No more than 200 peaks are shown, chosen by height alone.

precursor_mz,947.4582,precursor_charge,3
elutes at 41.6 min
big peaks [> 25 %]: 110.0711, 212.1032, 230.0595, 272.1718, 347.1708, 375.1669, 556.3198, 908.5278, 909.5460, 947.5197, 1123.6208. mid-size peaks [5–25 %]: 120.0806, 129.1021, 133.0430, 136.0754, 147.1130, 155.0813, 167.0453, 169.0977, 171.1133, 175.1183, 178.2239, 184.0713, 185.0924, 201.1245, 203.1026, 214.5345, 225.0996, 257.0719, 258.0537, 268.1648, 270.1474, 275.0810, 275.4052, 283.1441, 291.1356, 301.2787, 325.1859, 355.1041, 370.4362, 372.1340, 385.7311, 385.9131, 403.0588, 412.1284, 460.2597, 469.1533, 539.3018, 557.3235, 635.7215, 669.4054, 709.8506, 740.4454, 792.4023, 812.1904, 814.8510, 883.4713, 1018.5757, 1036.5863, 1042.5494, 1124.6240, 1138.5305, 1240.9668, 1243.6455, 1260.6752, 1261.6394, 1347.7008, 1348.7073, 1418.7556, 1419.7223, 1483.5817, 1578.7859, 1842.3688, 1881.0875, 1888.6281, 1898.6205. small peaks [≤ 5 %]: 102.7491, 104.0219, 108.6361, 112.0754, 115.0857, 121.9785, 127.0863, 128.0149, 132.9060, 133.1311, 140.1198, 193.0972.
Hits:
- C(+57.02)NPGGYLSGGVSLC(+57.02)ASHSQPAALPNLGR	90%
Modifications: carbamidomethylation on C1 and carbamidomethylation on C14
Theoretical neutral mass: 2839.3494 Da
Mass error: +1.2 ppm
Observed mass: 2839.353 Da
Fragment annotation: 175.1183 y1+, 556.3198 y5+, 669.4054 y6+, 740.4454 y7+, 908.5278 y9+, 1036.5863 y10+, 1123.6208 y11+, 1260.6752 y12+, 1347.7008 y13+, 1418.7556 y14+, 1578.7859 y15+, 275.0810 b2+, 372.1340 b3+, 539.3018 y5-NH3+, 270.1474 y5-NH3++, 1243.6455 y12-NH3+, 257.0719 b2-H2O+, 258.0537 b2-NH3+, 355.1041 b3-NH3+, 412.1284 b4-NH3+, 469.1533 b5-NH3+, 133.0430 a1+, 127.0863 PG-CO internal, 155.0813 PG internal, 169.0977 PA internal, 171.1133 LG internal, 201.1245 LS internal, 212.1032 NP internal, 225.0996 SH internal, 325.1859 LPN internal, 375.1669 PGGY internal, 110.0711 imm(H), 136.0754 imm(Y), 557.3235 y5+ iso1, 1124.6240 y11+ iso1, 1348.7073 y13+ iso1

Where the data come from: Sample details: run type: standard. Which fragmentation method? HCD. Origin: chemical peptide synthesis.